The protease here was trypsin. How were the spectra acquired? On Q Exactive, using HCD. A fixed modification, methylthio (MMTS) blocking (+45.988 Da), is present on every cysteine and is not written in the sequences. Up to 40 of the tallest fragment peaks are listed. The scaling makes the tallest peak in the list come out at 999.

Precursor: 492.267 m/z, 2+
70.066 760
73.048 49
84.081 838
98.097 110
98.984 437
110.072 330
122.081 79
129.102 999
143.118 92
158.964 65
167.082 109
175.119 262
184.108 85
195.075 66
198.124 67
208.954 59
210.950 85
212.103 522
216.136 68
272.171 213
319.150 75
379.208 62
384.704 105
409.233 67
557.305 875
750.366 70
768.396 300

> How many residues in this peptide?
It contains 9 residues.

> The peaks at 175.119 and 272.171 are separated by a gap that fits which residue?
Gap 97.052: proline (P), residue mass 97.053.

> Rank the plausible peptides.
1. KSPNPSTPR	almost certain

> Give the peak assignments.
557.305  y5
84.081  Imm-K-NH3
70.066  Imm-P
768.396  y7
175.119  y1
272.171  y2
384.704  y7²⁺
216.136  b2
198.124  b2-H2O

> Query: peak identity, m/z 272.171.
m/z 272.171 is assigned as y2, that is, the last 2 residues (PR), charge 1+.